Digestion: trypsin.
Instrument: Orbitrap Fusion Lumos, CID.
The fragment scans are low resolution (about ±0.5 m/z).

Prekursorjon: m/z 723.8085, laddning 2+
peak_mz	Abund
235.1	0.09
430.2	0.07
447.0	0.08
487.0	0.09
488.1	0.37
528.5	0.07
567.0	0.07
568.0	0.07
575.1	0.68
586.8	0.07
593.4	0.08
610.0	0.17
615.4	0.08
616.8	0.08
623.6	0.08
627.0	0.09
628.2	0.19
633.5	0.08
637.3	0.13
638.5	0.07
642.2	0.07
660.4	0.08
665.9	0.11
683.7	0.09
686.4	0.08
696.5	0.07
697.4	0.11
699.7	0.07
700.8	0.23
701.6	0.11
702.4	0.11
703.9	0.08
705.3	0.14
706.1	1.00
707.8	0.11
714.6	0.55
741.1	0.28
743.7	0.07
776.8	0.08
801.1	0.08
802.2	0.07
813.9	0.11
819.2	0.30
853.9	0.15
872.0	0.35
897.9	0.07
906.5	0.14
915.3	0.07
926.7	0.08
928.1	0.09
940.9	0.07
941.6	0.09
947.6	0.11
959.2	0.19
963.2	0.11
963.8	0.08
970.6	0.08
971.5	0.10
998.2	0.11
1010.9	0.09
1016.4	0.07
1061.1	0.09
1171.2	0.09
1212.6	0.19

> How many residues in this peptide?
12 residues in total.

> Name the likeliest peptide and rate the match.
SFDDYIMSPDEK
Match probability: 99%

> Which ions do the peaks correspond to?
488.1 [y4], 575.1 [y5], 706.1 [y6], 819.2 [y7], 1212.6 [y10], 235.1 [b2], 628.2 [b5], 741.1 [b6], 872.0 [b7], 959.2 [b8], 1171.2 [b10], 447.0 [b4-H2O], 610.0 [b5-H2O], 714.6 [precursor-H2O^2+]

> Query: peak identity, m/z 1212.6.
The annotation at m/z 1212.6 is y10, which stands for the last 10 residues (DDYIMSPDEK), charge 1+.

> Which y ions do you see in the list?
y4, y5, y6, y7 and y10.

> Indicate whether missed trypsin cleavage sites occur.
No.